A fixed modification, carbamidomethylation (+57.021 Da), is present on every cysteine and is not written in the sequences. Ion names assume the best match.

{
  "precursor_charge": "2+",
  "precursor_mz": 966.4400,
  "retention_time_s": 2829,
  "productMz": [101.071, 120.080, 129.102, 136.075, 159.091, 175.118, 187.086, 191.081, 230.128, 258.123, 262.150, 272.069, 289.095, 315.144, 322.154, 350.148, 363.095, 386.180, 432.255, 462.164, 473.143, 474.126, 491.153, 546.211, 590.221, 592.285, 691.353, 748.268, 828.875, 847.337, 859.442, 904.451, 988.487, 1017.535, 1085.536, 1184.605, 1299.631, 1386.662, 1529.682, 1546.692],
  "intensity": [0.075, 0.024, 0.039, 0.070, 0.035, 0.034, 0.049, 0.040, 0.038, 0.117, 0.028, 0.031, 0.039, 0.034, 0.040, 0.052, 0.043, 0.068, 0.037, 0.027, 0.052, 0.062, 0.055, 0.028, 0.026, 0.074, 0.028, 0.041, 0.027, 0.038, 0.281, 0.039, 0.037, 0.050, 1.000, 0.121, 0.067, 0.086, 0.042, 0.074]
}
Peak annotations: 175.118 y1 | 262.150 y2 | 432.255 y4 | 592.285 y5 | 691.353 y6 | 859.442 y8 | 988.487 y9 | 1085.536 y10 | 1184.605 y11 | 1299.631 y12 | 1386.662 y13 | 1546.692 y14 | 258.123 b2 | 386.180 b3 | 546.211 b4 | 748.268 b6 | 847.337 b7 | 828.875 y15-H2O++ | 230.128 a2 | 289.095 internal-QC | 315.144 internal-WQ | 363.095 internal-CSD | 462.164 internal-CSDV | 491.153 internal-QCSD | 101.071 Q immonium | 159.091 W immonium
Sequence: AWQCSDVPEPAVCGISR
Match confidence: very high
Mods: only the fixed ones | Theoretical neutral mass: 1930.8666 Da | Precursor error: -0.6 ppm | Source protein: N-acetyltransferase ESCO2 (ESCO2, Q56NI9) | Species: Homo sapiens | Residues the ladder does not order: A1-W2, P10-A11, G14-I15

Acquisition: Sample species: Homo sapiens. Digestion: trypsin. Note that fragmentation was by HCD.